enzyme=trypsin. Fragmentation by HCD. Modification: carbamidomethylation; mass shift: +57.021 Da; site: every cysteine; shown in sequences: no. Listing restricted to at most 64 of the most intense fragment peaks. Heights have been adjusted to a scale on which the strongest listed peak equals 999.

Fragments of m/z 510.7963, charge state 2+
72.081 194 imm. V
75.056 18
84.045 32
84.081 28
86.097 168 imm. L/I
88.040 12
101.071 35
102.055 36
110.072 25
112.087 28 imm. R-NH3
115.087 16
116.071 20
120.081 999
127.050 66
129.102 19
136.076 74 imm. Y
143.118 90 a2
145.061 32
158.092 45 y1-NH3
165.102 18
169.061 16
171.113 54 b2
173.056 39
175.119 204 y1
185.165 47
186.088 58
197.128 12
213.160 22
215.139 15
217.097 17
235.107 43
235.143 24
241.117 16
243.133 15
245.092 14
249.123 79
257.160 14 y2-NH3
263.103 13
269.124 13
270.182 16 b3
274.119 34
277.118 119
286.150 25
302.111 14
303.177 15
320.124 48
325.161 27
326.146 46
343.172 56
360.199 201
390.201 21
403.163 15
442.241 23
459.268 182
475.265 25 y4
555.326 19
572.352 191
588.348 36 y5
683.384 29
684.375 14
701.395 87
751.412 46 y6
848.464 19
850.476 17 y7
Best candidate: GIVYLSNVR (very high)
Modified residues: none
Precursor error: +1.6 ppm
Cleavages seen: 5 of 8
Probably mixed in: GDFELVGQR [z=2] - b2 173.056, y2 303.177, b3 320.124, y3 360.199, y4 459.268, y5 572.352, y6 701.395, y7 848.464